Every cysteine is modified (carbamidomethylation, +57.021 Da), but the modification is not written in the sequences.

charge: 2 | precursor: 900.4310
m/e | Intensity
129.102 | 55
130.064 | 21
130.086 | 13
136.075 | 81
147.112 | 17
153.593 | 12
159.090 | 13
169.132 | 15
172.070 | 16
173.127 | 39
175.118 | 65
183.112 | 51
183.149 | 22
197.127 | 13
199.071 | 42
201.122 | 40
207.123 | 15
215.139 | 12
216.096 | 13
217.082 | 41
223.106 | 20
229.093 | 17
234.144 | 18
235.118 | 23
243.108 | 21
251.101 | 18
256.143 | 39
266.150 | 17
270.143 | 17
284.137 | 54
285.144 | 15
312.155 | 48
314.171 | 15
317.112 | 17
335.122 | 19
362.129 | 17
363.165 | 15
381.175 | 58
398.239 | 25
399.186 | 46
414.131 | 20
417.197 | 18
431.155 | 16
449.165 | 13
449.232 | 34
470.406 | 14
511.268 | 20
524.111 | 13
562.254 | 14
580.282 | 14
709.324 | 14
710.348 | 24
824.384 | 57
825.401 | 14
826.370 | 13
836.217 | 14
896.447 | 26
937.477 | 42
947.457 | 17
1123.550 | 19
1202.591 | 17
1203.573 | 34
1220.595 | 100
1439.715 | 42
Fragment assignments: 129.102 is y_1-H2O, 130.086 is y_1-NH3, 136.075 is imm(Y), 147.112 is y_1, 159.090 is imm(W), 199.071 is b_2-H2O, 217.082 is b_2, 234.144 is y_2, 312.155 is b_3-H2O, 363.165 is int(FSQ), 399.186 is b_4-H2O, 417.197 is b_4, 449.232 is y_4, 562.254 is b_5-H2O, 710.348 is y_6, 824.384 is y_7, 937.477 is y_8, 1123.550 is y_9, 1202.591 is y_10-H2O, 1203.573 is y_10-NH3, 1220.595 is y_10
Assignment: ESLSYPWLNNFSQSK
Probability: 0.99
Formula: C82H118N20O26; Calculated monoisotopic mass: 1798.8526 Da; Share of listed intensity explained: 43%; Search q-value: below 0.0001; Protein: Penicillin-binding protein activator LpoB (NITMOv2_3177, A0A0K2GF46); Protein positions: 58-72; Observed mass: 1798.847 Da; Order taken from the database: E1-S2, L3-S4, N10-F11, S12-Q13

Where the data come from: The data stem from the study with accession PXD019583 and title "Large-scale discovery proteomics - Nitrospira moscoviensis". Source species: Nitrospira moscoviensis. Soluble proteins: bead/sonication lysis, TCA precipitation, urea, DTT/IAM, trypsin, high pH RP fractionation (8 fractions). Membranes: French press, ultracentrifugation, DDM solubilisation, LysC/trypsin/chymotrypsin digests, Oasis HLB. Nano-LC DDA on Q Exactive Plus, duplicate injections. Recorded for this sample: run type: fraction series; strain: M-1; genome: NZ_CP011801.1; material: cells; medium: NOB mineral salts medium with nitrite; setting: membrane bioreactor, steady state; extract: soluble protein fraction, high pH reversed-phase fractionated; fraction: high pH fraction 6. The protease used was trypsin.